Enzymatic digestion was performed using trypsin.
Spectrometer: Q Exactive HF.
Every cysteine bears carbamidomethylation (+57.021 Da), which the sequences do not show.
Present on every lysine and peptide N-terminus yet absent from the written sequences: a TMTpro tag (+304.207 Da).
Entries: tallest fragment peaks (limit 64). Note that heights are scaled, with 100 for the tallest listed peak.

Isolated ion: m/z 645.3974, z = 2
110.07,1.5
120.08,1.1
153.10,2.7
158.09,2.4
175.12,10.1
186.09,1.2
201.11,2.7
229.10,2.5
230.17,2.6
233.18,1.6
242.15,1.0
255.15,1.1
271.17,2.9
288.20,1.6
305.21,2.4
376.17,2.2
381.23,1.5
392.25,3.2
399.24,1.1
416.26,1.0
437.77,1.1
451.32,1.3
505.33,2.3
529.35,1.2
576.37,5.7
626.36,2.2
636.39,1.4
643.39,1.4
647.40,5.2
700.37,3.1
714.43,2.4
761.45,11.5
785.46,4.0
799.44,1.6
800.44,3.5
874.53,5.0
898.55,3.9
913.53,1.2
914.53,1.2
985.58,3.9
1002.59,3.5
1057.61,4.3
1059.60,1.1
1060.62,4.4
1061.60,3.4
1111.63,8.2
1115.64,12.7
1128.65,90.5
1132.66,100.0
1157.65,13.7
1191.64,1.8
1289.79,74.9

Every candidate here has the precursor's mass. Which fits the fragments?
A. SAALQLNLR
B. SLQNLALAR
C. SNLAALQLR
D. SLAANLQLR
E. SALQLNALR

Answer: D
b and y ions that find a matching peak: 7 for A, 5 for B, 9 for C, 15 for D and 7 for E.

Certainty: 99%
Marked peaks:
y1-NH3: 158.09
y1: 175.12
y2-NH3: 271.17
y2: 288.20
intact tag: 305.21
b1: 392.25
y3-NH3: 399.24
y3: 416.26
b2: 505.33
y4: 529.35
b3: 576.37
y5-NH3: 626.36
precursor-H2O 2+: 636.39
y5: 643.39
b4: 647.40
y6: 714.43
b5: 761.45
y7: 785.46
b6: 874.53
y8: 898.55
b7: 1002.59
precursor: 1289.79